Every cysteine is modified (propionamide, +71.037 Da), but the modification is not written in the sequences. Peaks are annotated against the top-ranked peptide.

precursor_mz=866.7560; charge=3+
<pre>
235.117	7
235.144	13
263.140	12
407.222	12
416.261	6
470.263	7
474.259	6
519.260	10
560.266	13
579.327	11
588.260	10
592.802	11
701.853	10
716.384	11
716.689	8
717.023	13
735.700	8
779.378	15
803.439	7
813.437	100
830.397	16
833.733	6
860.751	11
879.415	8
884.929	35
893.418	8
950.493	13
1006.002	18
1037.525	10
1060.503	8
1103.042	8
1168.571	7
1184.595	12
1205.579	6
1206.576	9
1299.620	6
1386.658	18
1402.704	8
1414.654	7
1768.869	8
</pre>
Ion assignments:
416.261: y4
579.327: y5
716.384: y6
813.437: y7
407.222: y7²⁺
950.493: y8
1037.525: y9
519.260: y9²⁺
1184.595: y10
592.802: y10²⁺
1386.658: y12
1768.869: y15
884.929: y15²⁺
1006.002: y18²⁺
1103.042: y20²⁺
735.700: y20³⁺
1168.571: y21²⁺
779.378: y21³⁺
833.733: y22³⁺
263.140: b2
588.260: b5
830.397: b8
1299.620: b12
1414.654: b13
893.418: b16²⁺
235.144: a2
560.266: a5
860.751: parent-H2O³⁺
235.117: internal-HP
Top candidate: VYMGHGGKPWVSDFSHPHYLAGR (confidence 0.99)
Formula: C120H168N34O30S
Monoisotopic mass: 2597.2386 Da
Cleavages seen: 14 of 22
Protein's organism: Homo sapiens
Neutral mass: 2597.246 Da

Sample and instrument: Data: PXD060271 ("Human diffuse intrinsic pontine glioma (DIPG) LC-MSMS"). Source species: Homo sapiens. Enzyme: trypsin. The instrument in this experiment was Q Exactive HF; ions were fragmented by HCD.